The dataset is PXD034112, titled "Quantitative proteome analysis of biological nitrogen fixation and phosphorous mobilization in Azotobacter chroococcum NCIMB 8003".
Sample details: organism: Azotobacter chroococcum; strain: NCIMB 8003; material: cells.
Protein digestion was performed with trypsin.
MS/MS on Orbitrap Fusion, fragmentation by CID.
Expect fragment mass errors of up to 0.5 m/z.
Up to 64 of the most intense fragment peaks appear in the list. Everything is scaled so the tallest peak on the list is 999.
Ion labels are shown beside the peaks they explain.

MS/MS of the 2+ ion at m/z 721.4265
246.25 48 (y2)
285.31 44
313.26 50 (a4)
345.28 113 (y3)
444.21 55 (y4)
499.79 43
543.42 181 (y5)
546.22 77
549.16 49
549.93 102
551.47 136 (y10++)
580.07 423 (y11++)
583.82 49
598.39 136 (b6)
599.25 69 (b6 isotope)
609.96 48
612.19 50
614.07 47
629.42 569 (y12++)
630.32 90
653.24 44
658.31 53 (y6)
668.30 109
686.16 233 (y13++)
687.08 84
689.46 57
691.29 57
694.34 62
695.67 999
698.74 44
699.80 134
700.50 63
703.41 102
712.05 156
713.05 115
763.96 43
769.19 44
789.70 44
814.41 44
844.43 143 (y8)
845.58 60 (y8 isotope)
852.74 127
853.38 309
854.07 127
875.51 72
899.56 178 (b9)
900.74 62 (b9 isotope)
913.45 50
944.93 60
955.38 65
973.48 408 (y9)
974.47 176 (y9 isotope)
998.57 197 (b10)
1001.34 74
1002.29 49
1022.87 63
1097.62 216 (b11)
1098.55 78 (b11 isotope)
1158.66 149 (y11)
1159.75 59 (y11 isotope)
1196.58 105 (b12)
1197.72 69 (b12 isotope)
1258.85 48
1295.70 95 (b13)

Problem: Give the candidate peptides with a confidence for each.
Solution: ALVGKEEGDVVVVK
Match confidence: 99%
Other candidates: none

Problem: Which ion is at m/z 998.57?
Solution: Assignment for m/z 998.57: b10, i.e. the first 10 residues (ALVGKEEGDV), charge 1+.

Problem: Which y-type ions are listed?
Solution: y2, y3, y4, y5, y6, y8, y9, y10, y11, y12 and y13.

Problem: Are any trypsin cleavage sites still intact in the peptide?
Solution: 1 left uncut: after K5.

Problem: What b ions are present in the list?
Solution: b6, b9, b10, b11, b12 and b13.